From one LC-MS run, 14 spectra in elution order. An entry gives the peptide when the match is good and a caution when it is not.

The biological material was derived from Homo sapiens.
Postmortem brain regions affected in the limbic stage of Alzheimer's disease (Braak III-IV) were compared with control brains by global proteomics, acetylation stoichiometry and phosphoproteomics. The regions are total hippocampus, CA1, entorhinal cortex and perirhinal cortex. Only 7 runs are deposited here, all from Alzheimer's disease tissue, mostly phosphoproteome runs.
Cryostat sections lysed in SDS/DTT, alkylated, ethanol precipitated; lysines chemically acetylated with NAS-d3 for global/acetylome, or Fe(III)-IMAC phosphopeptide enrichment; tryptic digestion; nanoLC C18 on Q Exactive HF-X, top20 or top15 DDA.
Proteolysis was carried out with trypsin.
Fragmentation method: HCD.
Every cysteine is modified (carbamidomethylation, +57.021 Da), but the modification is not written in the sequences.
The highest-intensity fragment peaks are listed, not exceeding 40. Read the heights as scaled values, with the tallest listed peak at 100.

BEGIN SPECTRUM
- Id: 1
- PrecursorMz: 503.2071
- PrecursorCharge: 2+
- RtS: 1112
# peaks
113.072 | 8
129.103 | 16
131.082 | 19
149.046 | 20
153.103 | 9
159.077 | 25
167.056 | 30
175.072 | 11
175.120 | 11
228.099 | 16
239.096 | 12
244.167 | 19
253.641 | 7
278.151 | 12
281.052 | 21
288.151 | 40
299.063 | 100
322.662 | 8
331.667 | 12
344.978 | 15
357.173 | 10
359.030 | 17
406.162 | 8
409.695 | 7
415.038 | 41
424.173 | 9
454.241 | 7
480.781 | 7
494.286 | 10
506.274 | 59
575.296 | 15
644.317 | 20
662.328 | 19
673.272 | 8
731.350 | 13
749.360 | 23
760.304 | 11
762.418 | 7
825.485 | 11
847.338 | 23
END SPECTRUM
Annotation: 175.120: y_1+ | 506.274: y_4+ | 253.641: y_4++ | 673.272: y_5+ | 760.304: y_6+ | 847.338: y_7+ | 424.173: y_7++ | 159.077: b_2+ | 575.296: y_5-H3PO4+ | 288.151: y_5-H3PO4++ | 662.328: y_6-H3PO4+ | 331.667: y_6-H3PO4++ | 749.360: y_7-H3PO4+ | 228.099: b_3-H2O+ | 131.082: a_2+ | 175.072: SS internal
Call: ASSSS(ph)PYAR
P(correct): 99%
Theoretical neutral mass: 1004.3964 Da; Precursor error: +3.2 ppm; Bond coverage: 5 of 8; From protein: Voltage-dependent calcium channel gamma-4 subunit (CACNG4, Q9UBN1); Location: 224-232; Protein's organism: Homo sapiens

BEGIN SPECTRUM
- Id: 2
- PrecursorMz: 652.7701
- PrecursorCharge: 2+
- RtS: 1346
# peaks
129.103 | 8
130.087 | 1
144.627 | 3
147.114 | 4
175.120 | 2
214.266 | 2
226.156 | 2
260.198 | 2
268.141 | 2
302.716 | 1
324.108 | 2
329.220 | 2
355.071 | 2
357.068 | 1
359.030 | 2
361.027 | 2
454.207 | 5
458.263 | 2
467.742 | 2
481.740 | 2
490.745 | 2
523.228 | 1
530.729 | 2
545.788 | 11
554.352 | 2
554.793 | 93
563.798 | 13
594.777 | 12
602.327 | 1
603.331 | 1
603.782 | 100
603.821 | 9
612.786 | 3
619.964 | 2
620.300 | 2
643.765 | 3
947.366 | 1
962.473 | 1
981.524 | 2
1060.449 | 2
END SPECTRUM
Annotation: 147.114: y_1+ | 260.198: y_2+ | 268.141: b_2+ | 454.207: b_4+ | 129.103: y_1-H2O+ | 130.087: y_1-NH3+ | 329.220: y_3-H3PO4+ | 458.263: y_4-H3PO4+ | 523.228: b_5-H3PO4+ | 947.366: b_8-H3PO4+ | 1060.449: b_9-H3PO4+ | 530.729: b_9-H3PO4++ | 603.782: p-H3PO4++ | 643.765: p-H2O++
Call: (pyro)-QRADS(ph)KES(ph)LK
P(correct): 99%
Theoretical neutral mass: 1303.5211 Da; Precursor error: +3.5 ppm; Bond coverage: 4 of 9; From protein: Microtubule-associated protein 1A (MAP1A, P78559); Location: 315-324; Protein's organism: Homo sapiens

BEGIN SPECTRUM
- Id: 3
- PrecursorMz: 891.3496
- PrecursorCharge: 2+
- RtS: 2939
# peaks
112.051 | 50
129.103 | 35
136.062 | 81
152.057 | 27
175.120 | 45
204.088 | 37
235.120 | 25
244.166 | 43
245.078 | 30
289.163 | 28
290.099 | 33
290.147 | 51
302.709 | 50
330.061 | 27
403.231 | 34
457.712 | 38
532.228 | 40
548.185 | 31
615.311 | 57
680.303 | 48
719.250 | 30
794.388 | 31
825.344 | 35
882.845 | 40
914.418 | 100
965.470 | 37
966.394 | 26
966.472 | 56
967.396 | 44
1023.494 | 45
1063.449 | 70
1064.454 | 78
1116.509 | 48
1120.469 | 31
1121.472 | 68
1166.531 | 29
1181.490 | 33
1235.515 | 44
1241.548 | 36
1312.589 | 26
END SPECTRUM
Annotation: 175.120: y_1+ | 290.147: y_2+ | 403.231: y_3+ | 615.311: y_5+ | 966.394: y_8+ | 1063.449: y_9+ | 532.228: y_9++ | 1120.469: y_10+ | 290.099: b_3+ | 548.185: b_5+ | 719.250: b_7+ | 965.470: y_9-H3PO4+ | 1064.454: y_9+ isotope
Call: SSDEENGPPSS(ph)PDLDR
P(correct): 85%
Runners-up: SSDEENGPPS(ph)SPDLDR (10%)
These differ only in where the modification sits.
Theoretical neutral mass: 1780.6789 Da; Precursor error: +3.2 ppm; Bond coverage: 9 of 15; From protein: Proline-rich AKT1 substrate 1 (AKT1S1, Q96B36); Location: 202-217; Protein's organism: Homo sapiens

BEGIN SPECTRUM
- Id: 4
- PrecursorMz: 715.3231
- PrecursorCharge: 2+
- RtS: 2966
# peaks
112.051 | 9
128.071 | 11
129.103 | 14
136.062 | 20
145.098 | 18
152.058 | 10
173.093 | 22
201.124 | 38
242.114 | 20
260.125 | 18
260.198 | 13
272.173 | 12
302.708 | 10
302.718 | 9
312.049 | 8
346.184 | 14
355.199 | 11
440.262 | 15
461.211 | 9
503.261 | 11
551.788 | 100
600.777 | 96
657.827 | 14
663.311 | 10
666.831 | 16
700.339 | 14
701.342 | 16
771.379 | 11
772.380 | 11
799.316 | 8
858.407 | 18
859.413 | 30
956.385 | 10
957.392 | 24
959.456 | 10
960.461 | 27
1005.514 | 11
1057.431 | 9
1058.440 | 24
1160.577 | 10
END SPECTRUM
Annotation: 346.184: y_3+ | 461.211: y_4+ | 956.385: y_9+ | 1057.431: y_10+ | 173.093: b_2+ | 260.125: b_3+ | 700.339: y_7-H3PO4+ | 771.379: y_8-H3PO4+ | 858.407: y_9-H3PO4+ | 959.456: y_10-H3PO4+ | 242.114: b_3-H2O+ | 355.199: b_4-H2O+ | 772.380: b_9-H3PO4+ | 145.098: a_2+
Call: TASLTSAAS(ph)VDGNR
P(correct): 98%
Theoretical neutral mass: 1428.6246 Da; Precursor error: +4.9 ppm; Bond coverage: 6 of 13; From protein: Protein NDRG2 (NDRG2, Q9UN36); Location: 330-343; Protein's organism: Homo sapiens

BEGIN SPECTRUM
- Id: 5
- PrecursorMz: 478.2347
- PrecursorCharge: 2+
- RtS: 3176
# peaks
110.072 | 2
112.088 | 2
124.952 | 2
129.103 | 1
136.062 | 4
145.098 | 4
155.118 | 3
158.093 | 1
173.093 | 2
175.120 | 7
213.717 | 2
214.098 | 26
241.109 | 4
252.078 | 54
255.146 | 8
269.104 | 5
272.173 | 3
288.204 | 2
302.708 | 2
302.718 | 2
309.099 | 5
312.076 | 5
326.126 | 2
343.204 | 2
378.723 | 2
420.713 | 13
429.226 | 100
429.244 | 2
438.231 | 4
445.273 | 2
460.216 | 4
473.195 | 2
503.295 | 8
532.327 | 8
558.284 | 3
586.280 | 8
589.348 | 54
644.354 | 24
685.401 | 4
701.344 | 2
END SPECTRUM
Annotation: 175.120: y_1+ | 503.295: y_5+ | 173.093: b_2+ | 158.093: y_1-NH3+ | 685.401: y_7-H3PO4+ | 343.204: y_7-H3PO4++ | 378.723: y_8-H3PO4++ | 145.098: a_2+ | 429.244: p-H3PO4++ | 112.088: imm R-NH3
Call: TAS(ph)IGTLGR
P(correct): 90%
Theoretical neutral mass: 954.4536 Da; Precursor error: +1.3 ppm; Bond coverage: 3 of 8; From protein: Neogenin (NEO1, Q92859); Location: 1399-1407; Protein's organism: Homo sapiens

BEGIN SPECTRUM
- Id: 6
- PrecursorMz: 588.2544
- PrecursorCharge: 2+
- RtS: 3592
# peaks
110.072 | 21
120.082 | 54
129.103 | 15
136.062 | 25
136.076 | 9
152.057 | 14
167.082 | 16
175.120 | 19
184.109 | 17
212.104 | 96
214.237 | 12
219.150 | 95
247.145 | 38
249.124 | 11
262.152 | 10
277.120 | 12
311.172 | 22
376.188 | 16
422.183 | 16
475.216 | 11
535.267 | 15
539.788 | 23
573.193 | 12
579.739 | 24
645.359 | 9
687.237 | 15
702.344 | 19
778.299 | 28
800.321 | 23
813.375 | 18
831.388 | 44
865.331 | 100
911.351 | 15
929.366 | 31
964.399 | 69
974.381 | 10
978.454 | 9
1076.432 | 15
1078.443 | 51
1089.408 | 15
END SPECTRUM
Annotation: 573.193: y_5+ | 687.237: y_6+ | 800.321: y_7+ | 929.366: y_8+ | 1076.432: y_9+ | 247.145: b_2+ | 376.188: b_3+ | 129.103: y_1-H2O+ | 475.216: y_5-H3PO4+ | 702.344: y_7-H3PO4+ | 831.388: y_8-H3PO4+ | 911.351: y_8-H2O+ | 978.454: y_9-H3PO4+ | 219.150: a_2+ | 579.739: p-NH3++ | 120.082: imm F
Call: VFELNSDS(ph)GK
P(correct): 70%
Runners-up: VFELNS(ph)DSGK (25%)
These differ only in where the modification sits.
From protein: BSD domain-containing protein 1 (BSDC1, Q9NW68); Location: 367-376; Protein's organism: Homo sapiens

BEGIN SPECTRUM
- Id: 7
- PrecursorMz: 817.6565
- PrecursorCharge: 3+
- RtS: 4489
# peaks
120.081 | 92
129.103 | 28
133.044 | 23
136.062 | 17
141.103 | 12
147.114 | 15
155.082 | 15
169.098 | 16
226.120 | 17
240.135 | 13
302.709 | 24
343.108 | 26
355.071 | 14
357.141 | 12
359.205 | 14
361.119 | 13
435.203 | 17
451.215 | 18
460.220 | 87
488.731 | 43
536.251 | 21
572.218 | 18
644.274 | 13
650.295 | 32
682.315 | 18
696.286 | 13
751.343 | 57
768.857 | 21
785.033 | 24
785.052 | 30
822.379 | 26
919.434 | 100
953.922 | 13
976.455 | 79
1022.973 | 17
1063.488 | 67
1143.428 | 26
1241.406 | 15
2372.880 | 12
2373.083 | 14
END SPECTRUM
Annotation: 147.114: y_1+ | 435.203: y_4+ | 536.251: y_5+ | 650.295: y_6+ | 751.343: y_7+ | 822.379: y_8+ | 919.434: y_9+ | 460.220: y_9++ | 976.455: y_10+ | 488.731: y_10++ | 1063.488: y_11+ | 361.119: b_3+ | 644.274: b_6+ | 1241.406: b_11+ | 129.103: y_1-H2O+ | 451.215: y_9-H2O++ | 343.108: b_3-H2O+ | 1143.428: b_11-H3PO4+ | 141.103: PA-CO internal | 155.082: GP internal | 169.098: PA internal | 226.120: GPA internal | 120.081: imm F | 133.044: imm C(cam)
Call: EACSPVS(ph)EGDEFSGPATNTCGAK
P(correct): 75%
Runners-up: EACS(ph)PVSEGDEFSGPATNTCGAK (25%)
These differ only in where the modification sits.
From protein: Solute carrier family 7 member 14 (SLC7A14, Q8TBB6); Location: 462-484; Protein's organism: Homo sapiens

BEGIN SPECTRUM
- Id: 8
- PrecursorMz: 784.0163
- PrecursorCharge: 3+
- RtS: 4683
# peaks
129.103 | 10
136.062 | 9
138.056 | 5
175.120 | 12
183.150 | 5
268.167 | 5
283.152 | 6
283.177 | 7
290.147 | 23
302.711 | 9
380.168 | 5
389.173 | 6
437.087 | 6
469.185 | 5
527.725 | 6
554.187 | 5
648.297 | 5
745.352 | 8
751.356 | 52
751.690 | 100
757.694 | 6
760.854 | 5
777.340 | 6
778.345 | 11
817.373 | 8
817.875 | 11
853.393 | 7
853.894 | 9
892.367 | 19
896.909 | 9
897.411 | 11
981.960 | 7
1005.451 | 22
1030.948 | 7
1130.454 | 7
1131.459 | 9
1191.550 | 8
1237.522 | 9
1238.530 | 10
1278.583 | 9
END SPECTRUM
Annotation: 175.120: y_1+ | 290.147: y_2+ | 648.297: y_5+ | 777.340: y_6+ | 389.173: y_6++ | 892.367: y_7+ | 1005.451: y_8+ | 1191.550: y_10+ | 1278.583: y_11+ | 1030.948: b_19++ | 380.168: y_6-H2O++ | 283.152: b_3-H3PO4+ | 527.725: b_10-H2O++ | 981.960: b_19-H3PO4++ | 751.356: p-H3PO4+++ | 778.345: p-NH3+++ | 751.690: p-H3PO4+++ isotope
Call: RGS(ph)ISSMSSVSSVLDEKDDDR
P(correct): 30%
Runners-up: RGSISSMS(ph)SVSSVLDEKDDDR (15%); RGSIS(ph)SMSSVSSVLDEKDDDR (15%); RGSISS(ph)MSSVSSVLDEKDDDR (15%)
These differ only in where the modification sits.

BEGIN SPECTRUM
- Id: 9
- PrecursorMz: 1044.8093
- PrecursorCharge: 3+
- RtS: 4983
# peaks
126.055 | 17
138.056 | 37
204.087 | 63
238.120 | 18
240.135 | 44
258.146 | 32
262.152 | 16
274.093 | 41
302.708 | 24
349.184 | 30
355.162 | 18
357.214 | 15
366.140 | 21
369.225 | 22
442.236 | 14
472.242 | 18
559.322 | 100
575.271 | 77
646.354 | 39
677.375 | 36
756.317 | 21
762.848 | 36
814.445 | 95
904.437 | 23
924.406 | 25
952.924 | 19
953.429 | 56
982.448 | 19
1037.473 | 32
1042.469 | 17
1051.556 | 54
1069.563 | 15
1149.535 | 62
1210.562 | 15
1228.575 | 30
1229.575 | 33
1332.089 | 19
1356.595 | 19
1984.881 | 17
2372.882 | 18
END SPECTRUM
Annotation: 262.152: y_2+ | 349.184: y_3+ | 559.322: y_5+ | 646.354: y_6+ | 814.445: y_8+ | 1149.535: y_11+ | 575.271: y_11++ | 952.924: y_18++ | 258.146: b_3+ | 357.214: b_4+ | 472.242: b_5+ | 1228.575: b_13+ | 442.236: y_9-H3PO4++ | 1051.556: y_11-H3PO4+ | 240.135: b_3-H2O+ | 1042.469: b_11-H2O+ | 1210.562: b_13-H2O+ | 355.162: PQE internal | 1229.575: b_13+ isotope
Call: ASVVDPSTESSPAPQEGSEQPAS(ph)PASPLSSR
P(correct): 90%
Theoretical neutral mass: 3131.3932 Da; Precursor error: +4.1 ppm; Bond coverage: 10 of 30; From protein: TBC1 domain family member 9B (TBC1D9B, Q66K14); Location: 410-440; Protein's organism: Homo sapiens

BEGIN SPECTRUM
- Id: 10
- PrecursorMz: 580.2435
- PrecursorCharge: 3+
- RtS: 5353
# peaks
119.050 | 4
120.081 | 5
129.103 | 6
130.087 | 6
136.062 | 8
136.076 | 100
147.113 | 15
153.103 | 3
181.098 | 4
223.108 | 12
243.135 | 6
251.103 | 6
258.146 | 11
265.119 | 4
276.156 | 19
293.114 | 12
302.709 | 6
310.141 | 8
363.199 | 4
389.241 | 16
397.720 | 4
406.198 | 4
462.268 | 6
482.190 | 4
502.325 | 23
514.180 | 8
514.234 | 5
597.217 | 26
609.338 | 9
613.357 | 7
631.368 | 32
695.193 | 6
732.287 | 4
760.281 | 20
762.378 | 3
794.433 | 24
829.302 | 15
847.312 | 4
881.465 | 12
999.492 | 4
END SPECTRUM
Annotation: 147.113: y_1+ | 276.156: y_2+ | 389.241: y_3+ | 502.325: y_4+ | 631.368: y_5+ | 794.433: y_6+ | 397.720: y_6++ | 881.465: y_7+ | 695.193: b_6+ | 129.103: y_1-H2O+ | 130.087: y_1-NH3+ | 258.146: y_2-H2O+ | 613.357: y_5-H2O+ | 181.098: b_2-H3PO4+ | 310.141: b_3-H3PO4+ | 482.190: b_5-H3PO4+ | 597.217: b_6-H3PO4+ | 760.281: b_7-H3PO4+ | 847.312: b_8-H3PO4+ | 223.108: YS-CO internal | 243.135: EI internal | 251.103: YS internal | 265.119: YE-CO internal | 293.114: YE internal | 406.198: YEI internal | 514.180: PEDGD internal | 136.076: imm Y
Call: T(ph)PEDGDYSYEIIEK
P(correct): 99%
Theoretical neutral mass: 1737.7022 Da; Precursor error: +3.7 ppm; Bond coverage: 8 of 13; From protein: Microtubule-associated protein 1B (MAP1B, P46821); Location: 1932-1945; Protein's organism: Homo sapiens

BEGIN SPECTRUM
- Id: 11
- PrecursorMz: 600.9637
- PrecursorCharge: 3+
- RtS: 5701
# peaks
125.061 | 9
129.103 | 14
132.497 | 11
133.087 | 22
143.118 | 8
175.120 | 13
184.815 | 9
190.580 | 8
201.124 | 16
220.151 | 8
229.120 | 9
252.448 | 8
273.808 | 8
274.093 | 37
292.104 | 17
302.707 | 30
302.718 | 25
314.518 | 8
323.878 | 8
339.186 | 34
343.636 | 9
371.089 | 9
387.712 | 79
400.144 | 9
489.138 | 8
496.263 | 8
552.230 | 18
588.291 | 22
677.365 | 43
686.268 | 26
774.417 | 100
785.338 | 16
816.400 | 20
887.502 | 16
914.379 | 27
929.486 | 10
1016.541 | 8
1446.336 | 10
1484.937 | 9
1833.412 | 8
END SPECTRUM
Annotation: 175.120: y_1+ | 677.365: y_5+ | 339.186: y_5++ | 774.417: y_6+ | 387.712: y_6++ | 887.502: y_7+ | 1016.541: y_8+ | 686.268: b_6+ | 343.636: b_6++ | 785.338: b_7+ | 914.379: b_8+ | 588.291: b_6-H3PO4+ | 816.400: b_8-H3PO4+ | 929.486: b_9-H3PO4+ | 201.124: VE-CO internal | 229.120: VE internal
Call: GHVS(ph)PQVELPPYLER
P(correct): 90%
Theoretical neutral mass: 1799.8608 Da; Precursor error: +4.7 ppm; Bond coverage: 6 of 14; From protein: WD and tetratricopeptide repeats protein 1 (WDTC1, Q8N5D0); Location: 350-364; Protein's organism: Homo sapiens

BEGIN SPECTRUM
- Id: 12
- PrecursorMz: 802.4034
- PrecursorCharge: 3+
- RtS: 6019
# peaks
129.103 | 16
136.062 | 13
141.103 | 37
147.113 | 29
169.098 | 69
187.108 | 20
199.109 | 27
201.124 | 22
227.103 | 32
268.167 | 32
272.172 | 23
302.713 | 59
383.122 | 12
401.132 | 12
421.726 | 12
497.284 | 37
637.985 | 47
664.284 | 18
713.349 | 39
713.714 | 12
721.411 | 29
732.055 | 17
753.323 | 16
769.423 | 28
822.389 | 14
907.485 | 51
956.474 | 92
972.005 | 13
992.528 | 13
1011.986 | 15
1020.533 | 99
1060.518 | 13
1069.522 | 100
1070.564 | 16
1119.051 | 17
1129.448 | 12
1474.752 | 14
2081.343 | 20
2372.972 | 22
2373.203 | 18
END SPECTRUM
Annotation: 272.172: y_2+ | 497.284: y_4+ | 664.284: y_5+ | 956.474: y_17++ | 1069.522: y_19++ | 713.349: y_19+++ | 1119.051: y_20++ | 169.098: b_2+ | 268.167: b_3+ | 907.485: y_17-H3PO4++ | 972.005: y_18-H3PO4++ | 1011.986: y_18-H2O++ | 1020.533: y_19-H3PO4++ | 1060.518: y_19-H2O++ | 141.103: a_2+ | 199.109: PE-CO internal | 201.124: LS internal | 227.103: PE internal
Call: APVPEPGLDLSLSPRPDS(ph)PQPR
P(correct): 85%
Theoretical neutral mass: 2404.1788 Da; Precursor error: +4.0 ppm; Bond coverage: 6 of 21; From protein: Protein phosphatase 1 regulatory subunit 35 (PPP1R35, Q8TAP8); Location: 35-56; Protein's organism: Homo sapiens

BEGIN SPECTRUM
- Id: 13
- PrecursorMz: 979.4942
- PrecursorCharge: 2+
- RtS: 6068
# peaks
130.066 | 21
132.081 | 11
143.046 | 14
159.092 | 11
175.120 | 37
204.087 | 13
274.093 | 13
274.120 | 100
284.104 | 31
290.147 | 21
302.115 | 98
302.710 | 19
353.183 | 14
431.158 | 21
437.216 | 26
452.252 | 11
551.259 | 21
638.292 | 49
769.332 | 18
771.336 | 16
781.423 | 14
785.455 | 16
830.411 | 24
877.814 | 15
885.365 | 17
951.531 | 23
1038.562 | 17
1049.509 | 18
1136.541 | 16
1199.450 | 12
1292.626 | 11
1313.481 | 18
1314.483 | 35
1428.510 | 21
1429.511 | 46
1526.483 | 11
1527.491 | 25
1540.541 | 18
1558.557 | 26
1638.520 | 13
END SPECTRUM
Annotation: 175.120: y_1+ | 785.455: y_7+ | 1049.509: y_9+ | 1136.541: y_10+ | 1292.626: y_12+ | 830.411: y_16++ | 951.531: y_9-H3PO4+ | 1038.562: y_10-H3PO4+ | 781.423: y_16-H3PO4++
Call: LGGAPAAQGVSPS(ph)PSAILER
P(correct): 85%
Theoretical neutral mass: 1956.9670 Da; Precursor error: +3.5 ppm; Bond coverage: 6 of 19; From protein: SRC kinase signaling inhibitor 1 (SRCIN1, Q9C0H9); Location: 352-371; Protein's organism: Homo sapiens

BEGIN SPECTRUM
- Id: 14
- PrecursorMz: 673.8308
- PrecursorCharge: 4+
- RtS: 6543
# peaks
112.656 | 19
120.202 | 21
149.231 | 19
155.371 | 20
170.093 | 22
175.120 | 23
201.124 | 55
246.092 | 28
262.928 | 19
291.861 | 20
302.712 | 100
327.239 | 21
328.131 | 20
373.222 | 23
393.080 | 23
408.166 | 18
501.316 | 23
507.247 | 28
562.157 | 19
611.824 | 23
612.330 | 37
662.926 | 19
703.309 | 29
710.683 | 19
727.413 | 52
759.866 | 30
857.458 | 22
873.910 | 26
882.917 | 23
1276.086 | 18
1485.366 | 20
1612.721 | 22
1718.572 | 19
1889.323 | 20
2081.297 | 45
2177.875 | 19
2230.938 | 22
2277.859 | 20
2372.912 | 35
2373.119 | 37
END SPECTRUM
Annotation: 175.120: y_1+ | 373.222: y_3+ | 501.316: y_4+ | 727.413: y_6+ | 759.866: y_13++ | 246.092: b_2+ | 703.309: b_6+ | 611.824: y_11-H3PO4++ | 873.910: y_16-NH3++
Call: NMTVEQLLTGSPTS(ph)PTVEPEKPTR
P(correct): 80%
Runners-up: NMTVEQLLTGSPTSPT(ph)VEPEKPTR (10%)
These differ only in where the modification sits.
From protein: (E3-independent) E2 ubiquitin-conjugating enzyme (UBE2O, Q9C0C9); Location: 826-849; Protein's organism: Homo sapiens